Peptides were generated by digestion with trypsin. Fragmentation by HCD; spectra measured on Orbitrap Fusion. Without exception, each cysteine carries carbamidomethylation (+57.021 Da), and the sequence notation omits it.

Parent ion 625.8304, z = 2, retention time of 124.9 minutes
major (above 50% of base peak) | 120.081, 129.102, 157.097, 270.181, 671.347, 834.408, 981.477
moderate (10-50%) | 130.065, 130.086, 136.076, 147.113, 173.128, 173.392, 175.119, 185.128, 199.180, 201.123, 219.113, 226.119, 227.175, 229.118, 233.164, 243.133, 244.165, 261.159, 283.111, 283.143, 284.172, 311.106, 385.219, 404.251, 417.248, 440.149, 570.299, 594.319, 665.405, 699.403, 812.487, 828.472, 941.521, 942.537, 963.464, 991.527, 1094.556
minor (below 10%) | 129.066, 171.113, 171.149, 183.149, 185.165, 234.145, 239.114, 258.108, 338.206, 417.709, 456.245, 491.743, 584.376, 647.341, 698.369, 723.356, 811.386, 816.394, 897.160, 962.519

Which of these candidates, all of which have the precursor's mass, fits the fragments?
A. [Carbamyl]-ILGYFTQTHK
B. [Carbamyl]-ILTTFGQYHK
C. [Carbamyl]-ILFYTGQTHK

Pick C, [Carbamyl]-ILFYTGQTHK. Matched b and y ions by option: 7 for A, 6 for B and 12 for C.

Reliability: 90%
Peak assignments: imm F = 120.081, a1 = 129.102, y1-NH3 = 130.086, imm Y = 136.076, y1 = 147.113, b1 = 157.097, int LF-CO = 233.164, int TH = 239.114, int LF = 261.159, b2 = 270.181, y2 = 284.172, y3 = 385.219, b3 = 417.248, y7++ = 417.709, y5 = 570.299, y6 = 671.347, y7-H2O = 816.394, y7 = 834.408, y8-H2O = 963.464, y8 = 981.477, y9 = 1094.556